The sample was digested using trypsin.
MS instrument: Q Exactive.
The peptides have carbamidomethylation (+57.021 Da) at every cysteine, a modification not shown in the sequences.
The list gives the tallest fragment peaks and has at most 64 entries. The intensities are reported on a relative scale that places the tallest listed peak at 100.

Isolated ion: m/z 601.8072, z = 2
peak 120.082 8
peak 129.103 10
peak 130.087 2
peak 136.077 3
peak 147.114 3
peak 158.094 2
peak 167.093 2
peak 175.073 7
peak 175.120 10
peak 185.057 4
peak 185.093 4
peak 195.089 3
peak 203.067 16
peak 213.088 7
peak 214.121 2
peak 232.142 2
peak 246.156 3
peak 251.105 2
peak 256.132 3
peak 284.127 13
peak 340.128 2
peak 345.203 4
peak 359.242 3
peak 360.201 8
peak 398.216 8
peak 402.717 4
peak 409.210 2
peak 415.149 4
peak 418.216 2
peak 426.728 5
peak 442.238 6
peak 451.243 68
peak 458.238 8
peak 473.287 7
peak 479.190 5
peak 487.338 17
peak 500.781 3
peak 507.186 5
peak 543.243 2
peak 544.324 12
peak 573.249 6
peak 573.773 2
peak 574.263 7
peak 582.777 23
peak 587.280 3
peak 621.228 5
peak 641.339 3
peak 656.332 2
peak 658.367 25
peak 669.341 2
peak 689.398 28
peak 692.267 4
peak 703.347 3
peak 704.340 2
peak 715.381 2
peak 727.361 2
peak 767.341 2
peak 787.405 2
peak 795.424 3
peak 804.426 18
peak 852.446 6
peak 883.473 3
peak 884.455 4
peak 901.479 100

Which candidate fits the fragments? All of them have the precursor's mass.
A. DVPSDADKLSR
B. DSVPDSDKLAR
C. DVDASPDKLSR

DSVPDSDKLAR, listed as B.

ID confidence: 0.99
Fragment annotation:
- 158.094: y1-17
- 175.073: a2
- 175.120: y1
- 185.057: b2-18
- 185.093: int(PD-28)
- 203.067: b2
- 213.088: int(PD)
- 246.156: y2
- 284.127: b3-18
- 345.203: y6^2
- 359.242: y3
- 402.717: y7^2
- 415.149: int(PDSD)
- 442.238: y8-18^2
- 451.243: y8^2
- 487.338: y4
- 500.781: y9^2
- 543.243: int(PDSDK)
- 656.332: int(PDSDKL)
- 689.398: y6
- 787.405: y7-17
- 804.426: y7
- 883.473: y8-18
- 884.455: y8-17
- 901.479: y8